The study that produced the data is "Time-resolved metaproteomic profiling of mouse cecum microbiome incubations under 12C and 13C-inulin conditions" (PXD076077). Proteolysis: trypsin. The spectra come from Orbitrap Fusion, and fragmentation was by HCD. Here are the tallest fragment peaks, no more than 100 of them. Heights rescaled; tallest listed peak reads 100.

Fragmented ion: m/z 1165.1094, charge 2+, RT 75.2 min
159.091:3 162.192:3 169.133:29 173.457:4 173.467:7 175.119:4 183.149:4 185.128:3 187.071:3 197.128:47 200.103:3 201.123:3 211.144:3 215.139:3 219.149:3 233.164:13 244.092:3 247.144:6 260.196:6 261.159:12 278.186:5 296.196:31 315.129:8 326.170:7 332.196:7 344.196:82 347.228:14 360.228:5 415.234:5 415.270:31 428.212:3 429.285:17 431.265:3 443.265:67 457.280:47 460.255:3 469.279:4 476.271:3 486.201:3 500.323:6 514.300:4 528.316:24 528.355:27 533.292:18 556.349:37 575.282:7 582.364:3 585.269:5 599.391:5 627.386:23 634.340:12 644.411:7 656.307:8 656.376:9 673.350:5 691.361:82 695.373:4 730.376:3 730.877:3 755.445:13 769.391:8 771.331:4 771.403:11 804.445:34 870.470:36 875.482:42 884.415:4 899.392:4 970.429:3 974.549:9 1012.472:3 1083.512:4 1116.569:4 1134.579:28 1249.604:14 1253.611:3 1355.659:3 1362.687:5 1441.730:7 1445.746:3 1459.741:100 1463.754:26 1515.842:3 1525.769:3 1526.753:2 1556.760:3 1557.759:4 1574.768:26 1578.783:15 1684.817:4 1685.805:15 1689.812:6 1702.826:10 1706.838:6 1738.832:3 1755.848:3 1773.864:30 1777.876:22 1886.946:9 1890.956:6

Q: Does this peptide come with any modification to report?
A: Yes. The peptide carries the following: carbamidomethylation on C12.

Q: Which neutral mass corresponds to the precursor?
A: Mass (neutral) 2328.204 Da, computed as (m/z − 1.00728) × 2.

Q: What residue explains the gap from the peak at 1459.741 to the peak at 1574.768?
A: Delta = 115.027; match: aspartate (D) (residue mass 115.027).

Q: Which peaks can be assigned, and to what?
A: y14 1459.741; internal PVF 344.196; y7 691.361; b4 443.265; b2 197.128; internal PVFI 457.280; y9 875.482; b5 556.349; b8 870.470; y8 804.445; b3 296.196; a4 415.270; y17 1773.864; a2 169.133; y11 1134.579; a5 528.355; y15 1574.768; internal PVFIA 528.316; b6 627.386; y5 533.292; y16-NH3 1685.805; y12 1249.604; y3 347.228; b7 755.445; internal FI-CO 233.164; internal FI 261.159; y6 634.340; y16 1702.826; y10 974.549; internal PVFIAQ 656.376; y18 1886.946; internal AQD 315.129; internal PLDC(cam)VA 656.307; internal FIA 332.196; y14-H2O 1441.730; internal DPL 326.170; y2 260.196; internal VF 247.144; a6 599.391; internal VFI 360.228; b3-H2O 278.186; internal PLDC(cam)V 585.269; y13 1362.687; y7-H2O 673.350; y16-H2O 1684.817; internal PL-CO 183.149; y11-H2O 1116.569; y15-H2O M+1 1557.759; internal IAQD 428.212; internal QD 244.092; internal SL 201.123; internal VFIA 431.265; y17-H2O 1755.848; b14 1525.769; y14^2+ M+1 730.877; internal VF-CO 219.149; y15-H2O 1556.760; y4 476.271; internal FIAQ 460.255; b12 1355.659; internal PL 211.144; internal IA 185.128; internal PLDC(cam) 486.201; internal GE 187.071; y14^2+ 730.376; internal AQ 200.103

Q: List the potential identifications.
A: VPVFIAQDPLDC(cam)VAIGTGESLK
Est. probability: 0.99
Alternatives: none